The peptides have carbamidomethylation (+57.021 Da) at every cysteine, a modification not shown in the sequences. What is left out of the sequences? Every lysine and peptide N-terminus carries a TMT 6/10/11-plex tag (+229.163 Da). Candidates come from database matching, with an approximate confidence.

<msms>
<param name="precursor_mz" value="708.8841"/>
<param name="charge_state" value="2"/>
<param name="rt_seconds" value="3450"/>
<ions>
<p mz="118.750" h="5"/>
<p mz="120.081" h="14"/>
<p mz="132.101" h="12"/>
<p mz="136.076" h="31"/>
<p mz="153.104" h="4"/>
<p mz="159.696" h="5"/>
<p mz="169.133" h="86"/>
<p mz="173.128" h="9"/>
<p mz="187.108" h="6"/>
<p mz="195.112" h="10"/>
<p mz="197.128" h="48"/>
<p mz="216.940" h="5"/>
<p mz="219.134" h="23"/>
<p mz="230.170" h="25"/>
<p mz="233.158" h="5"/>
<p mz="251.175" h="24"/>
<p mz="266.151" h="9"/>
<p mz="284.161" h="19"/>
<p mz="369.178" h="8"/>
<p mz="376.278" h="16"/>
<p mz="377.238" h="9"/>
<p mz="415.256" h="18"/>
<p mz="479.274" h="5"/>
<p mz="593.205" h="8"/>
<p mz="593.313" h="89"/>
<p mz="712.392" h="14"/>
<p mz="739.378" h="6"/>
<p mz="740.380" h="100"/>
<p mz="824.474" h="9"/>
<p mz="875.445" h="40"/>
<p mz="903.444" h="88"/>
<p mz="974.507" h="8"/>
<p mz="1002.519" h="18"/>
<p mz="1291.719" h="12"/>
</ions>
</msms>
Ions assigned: 132.101 = y1, 219.134 = y2, 415.256 = y4, 377.238 = b1, 593.313 = b3, 740.380 = b4, 903.444 = b5, 1002.519 = b6, 875.445 = a5, 169.133 = VP-CO internal, 187.108 = VS internal, 197.128 = VP internal, 266.151 = PVS-H2O internal, 284.161 = PVS internal, 120.081 = immonium F, 136.076 = immonium Y, 230.170 = cleaved tag
What it could be: {"FTDFYVPVSL": "confident"}
Formula: C67[13C]4H102N11[15N]O18 | Monoisotopic mass: 1415.7540 Da | Error: -0.2 ppm | Backbone bonds with an ion: 7 of 9 | From protein: Arylsulfatase A (ARSA, P15289) | Location: 59-68 | Protein's organism: Homo sapiens | Observed mass: 1415.754 Da | Termini: one end was not made by the enzyme | Residues the ladder does not order: T2-D3, P7-V8

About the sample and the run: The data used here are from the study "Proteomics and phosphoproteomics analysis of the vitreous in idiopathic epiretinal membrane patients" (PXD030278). Sample origin: Homo sapiens. Recorded for this sample: material: vitreous humor. Enzymatic digestion was performed using trypsin. Tandem mass spectra were obtained on Orbitrap Exploris 480 by means of HCD fragmentation.